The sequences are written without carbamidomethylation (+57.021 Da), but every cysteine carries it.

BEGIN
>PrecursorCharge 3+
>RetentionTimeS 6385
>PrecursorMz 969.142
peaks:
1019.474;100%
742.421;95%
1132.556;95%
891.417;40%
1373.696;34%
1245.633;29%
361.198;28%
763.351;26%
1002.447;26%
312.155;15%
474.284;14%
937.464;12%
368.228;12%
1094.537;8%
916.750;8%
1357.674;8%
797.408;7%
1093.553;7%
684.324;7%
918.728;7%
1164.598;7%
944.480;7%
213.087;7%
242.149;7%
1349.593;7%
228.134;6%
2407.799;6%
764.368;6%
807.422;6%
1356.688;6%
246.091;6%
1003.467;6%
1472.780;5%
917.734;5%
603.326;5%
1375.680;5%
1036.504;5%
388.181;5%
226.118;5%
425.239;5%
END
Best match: DKEPDVLFVGDSMVQLLQQCEIWR
Chance of being right: 99%
Other possibilities: none in contention
Modified residues: only the fixed ones; Elemental formula: C128H201N33O40S2; Calculated mass: 2904.4150 Da; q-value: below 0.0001; Measured neutral mass: 2904.404 Da; Residues the ladder does not order: D1-V6, V9-M13, W23-R24
Explained peaks:
213.09 → internal PD
226.12 → b2-H2O+
228.13 → internal VQ
242.15 → internal QL
312.16 → internal PDV
361.20 → y2+
425.24 → internal PDVL
474.28 → y3+
603.33 → y4+
684.32 → b6+
763.35 → y5+
797.41 → b7+
891.42 → y6+
944.48 → b8+
1002.45 → y7-NH3+
1019.47 → y7+
1132.56 → y8+
1245.63 → y9+
1356.69 → y10-NH3+
1373.70 → y10+
1472.78 → y11+

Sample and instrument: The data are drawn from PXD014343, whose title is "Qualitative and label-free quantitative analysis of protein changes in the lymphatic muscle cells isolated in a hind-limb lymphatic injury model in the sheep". Derived from Ovis aries. Primary lymphatic muscle cells (passages 5-7) lysed in 8 M urea/2% SDS/ammonium bicarbonate, sonicated, reduced, alkylated, trypsin digested; label-free LC-MS/MS on Q Exactive Plus (spectral counting and MS1 area). The peptides result from digestion with trypsin.